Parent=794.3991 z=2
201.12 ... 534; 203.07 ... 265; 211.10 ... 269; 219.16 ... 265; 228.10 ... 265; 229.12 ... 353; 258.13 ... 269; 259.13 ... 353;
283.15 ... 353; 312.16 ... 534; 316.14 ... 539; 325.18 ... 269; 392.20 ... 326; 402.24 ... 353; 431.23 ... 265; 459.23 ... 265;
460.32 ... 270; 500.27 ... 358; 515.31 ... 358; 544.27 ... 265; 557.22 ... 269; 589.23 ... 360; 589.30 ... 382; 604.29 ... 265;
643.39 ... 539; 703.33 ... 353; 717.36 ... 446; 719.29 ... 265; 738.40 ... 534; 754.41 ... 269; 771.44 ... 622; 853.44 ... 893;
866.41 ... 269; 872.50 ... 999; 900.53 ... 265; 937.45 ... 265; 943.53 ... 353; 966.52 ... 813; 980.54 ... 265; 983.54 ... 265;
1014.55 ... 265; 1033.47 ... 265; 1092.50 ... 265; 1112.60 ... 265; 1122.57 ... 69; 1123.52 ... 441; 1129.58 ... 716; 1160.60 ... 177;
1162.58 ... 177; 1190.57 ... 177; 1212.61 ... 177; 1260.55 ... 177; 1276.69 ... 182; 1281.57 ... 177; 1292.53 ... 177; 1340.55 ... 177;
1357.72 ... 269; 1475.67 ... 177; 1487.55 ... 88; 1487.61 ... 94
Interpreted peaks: 738.40 y6, 853.44 y7, 966.52 y8, 1129.58 y9, 312.16 b3, 459.23 b4, 1357.72 y11-H2O, 717.36 b6-H2O
Candidates:
* (-17.03)-QTVFYLDDYLTVK [0.90]
Chemical formula: C76H110N14O23
Theoretical neutral mass: 1586.7868 Da
Backbone bonds with an ion: 5 of 12
Stretches of unproven order: Q1-V3, D8-K13

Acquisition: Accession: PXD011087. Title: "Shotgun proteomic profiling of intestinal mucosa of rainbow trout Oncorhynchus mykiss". In terms of species, the sample is from Oncorhynchus mykiss. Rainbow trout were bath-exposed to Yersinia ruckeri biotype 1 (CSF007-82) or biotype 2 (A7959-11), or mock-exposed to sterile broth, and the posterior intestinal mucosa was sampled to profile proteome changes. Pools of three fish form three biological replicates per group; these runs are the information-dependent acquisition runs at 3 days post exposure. The sample: material: posterior intestinal mucosa; treatment: Yersinia ruckeri biotype 1 (CSF007-82) bath exposure; time: 3 days post exposure; extract: FASP tryptic digest. Proteolysis was carried out with trypsin. Instrument for these spectra: TripleTOF 5600.